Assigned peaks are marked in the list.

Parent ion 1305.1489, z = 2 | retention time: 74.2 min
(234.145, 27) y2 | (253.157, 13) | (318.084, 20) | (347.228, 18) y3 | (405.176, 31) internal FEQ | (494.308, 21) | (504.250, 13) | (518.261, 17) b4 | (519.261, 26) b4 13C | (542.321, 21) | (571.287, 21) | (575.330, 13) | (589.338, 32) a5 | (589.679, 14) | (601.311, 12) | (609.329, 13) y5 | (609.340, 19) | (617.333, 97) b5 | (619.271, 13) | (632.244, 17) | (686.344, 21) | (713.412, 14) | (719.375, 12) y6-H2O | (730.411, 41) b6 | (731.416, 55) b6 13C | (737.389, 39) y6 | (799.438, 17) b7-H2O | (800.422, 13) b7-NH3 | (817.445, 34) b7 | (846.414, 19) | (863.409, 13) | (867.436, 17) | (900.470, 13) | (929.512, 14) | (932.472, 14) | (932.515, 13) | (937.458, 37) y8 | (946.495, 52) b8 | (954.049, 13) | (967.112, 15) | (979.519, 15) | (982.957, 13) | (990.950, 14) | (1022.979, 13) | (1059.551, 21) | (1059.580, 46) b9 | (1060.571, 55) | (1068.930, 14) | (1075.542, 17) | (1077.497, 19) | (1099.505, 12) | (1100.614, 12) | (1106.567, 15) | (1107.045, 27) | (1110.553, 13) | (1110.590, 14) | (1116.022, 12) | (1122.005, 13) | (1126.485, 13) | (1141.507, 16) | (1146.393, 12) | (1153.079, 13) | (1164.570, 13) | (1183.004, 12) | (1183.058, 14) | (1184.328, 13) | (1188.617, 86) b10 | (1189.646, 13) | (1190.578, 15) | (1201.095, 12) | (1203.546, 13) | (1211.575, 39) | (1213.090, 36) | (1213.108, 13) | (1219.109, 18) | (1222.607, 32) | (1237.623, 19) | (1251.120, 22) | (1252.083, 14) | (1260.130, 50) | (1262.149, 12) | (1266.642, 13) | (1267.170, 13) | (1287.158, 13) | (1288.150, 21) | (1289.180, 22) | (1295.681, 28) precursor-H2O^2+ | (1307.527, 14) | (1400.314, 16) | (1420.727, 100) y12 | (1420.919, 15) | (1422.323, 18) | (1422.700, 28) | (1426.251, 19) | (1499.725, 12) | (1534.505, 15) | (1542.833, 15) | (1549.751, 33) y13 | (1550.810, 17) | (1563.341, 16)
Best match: IFEQVLSELEPLC(cam)LAEQDFISK with an M+1 precursor [90%]
PTMs: carbamidomethylation on C13
Formula: C118H186N26O38S
Matched intensity: 39%
Source protein: Exocyst complex component 1 (EXOC1, Q9NV70)
Residues: 514-535
Species: Homo sapiens
Precursor neutral mass: 2608.283 Da (M+1 peak)
Residues the ladder does not order: I1-Q4, P11-L14, A15-E16, D18-F19, S21-K22

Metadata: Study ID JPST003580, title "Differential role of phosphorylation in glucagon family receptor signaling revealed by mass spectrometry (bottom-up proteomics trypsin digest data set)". Source organism: Homo sapiens. Experimental condition: strain: FreeStyle 293-F; material: cells; treatment: glucagon (1-29); dose: 1 µM; time: 10 min. The peptides result from digestion with trypsin.